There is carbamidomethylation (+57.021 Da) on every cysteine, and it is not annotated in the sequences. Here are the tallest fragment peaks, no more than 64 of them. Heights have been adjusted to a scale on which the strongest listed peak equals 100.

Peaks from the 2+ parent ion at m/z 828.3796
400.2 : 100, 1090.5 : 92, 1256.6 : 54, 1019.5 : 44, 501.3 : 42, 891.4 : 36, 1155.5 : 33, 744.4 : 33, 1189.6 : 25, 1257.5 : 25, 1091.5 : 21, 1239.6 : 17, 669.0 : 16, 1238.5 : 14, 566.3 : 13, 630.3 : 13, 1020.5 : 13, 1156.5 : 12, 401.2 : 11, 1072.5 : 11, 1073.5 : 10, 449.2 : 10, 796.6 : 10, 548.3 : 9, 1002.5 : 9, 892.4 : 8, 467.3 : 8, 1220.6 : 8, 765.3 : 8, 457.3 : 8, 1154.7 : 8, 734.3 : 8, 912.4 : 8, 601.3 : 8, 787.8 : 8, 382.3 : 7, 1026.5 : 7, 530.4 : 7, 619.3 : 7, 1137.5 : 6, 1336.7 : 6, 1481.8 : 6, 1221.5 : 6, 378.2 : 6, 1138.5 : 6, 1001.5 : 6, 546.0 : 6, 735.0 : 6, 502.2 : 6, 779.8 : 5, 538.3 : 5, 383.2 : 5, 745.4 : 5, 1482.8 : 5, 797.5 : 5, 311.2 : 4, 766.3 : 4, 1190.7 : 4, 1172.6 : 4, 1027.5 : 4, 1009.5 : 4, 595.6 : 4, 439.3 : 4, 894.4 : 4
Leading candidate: STMFVAQM[Oxidation]NETPGAR (99%)
Intensity explained: 84%
Bonds covered: 11 of 14
Precursor neutral mass: 1654.745 Da
Labelled peaks:
mz,ion
382.3,y4-H2O
400.2,y4
401.2,y4 13C
439.3,a4
449.2,b4-H2O
467.3,b4
501.3,y5
502.2,y5 13C
538.3,a5
548.3,b5-H2O
566.3,b5
619.3,b6-H2O
630.3,y6
669.0,y12++
734.3,y13++
744.4,y7
745.4,y7 13C
765.3,b7
766.3,b7 13C
891.4,y8
892.4,y8 13C
894.4,b8-H2O
912.4,b8
1001.5,y9-H2O
1002.5,y9-NH3
1009.5,b9-NH3
1019.5,y9
1020.5,y9 13C
1026.5,b9
1027.5,b9 13C
1072.5,y10-H2O
1090.5,y10
1091.5,y10 13C
1137.5,b10-H2O
1155.5,b10
1156.5,b10 13C
1172.6,y11-NH3
1189.6,y11
1190.7,y11 13C
1238.5,b11-H2O
1256.6,b11
1257.5,b11 13C
1481.8,b14
1482.8,b14 13C

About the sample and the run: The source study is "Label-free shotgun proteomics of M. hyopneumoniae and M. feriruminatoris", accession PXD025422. The study's record names Mesomycoplasma hyopneumoniae 232 and Mycoplasma feriruminatoris. Conditions of this sample: strain: 232; material: cells; medium: Hayflick medium without glucose with 0.5% sodium pyruvate; time: 48 h growth. The protease used was trypsin. Instrument and fragmentation method: LTQ Orbitrap Velos, CID. Expect fragment mass errors of up to 0.5 m/z.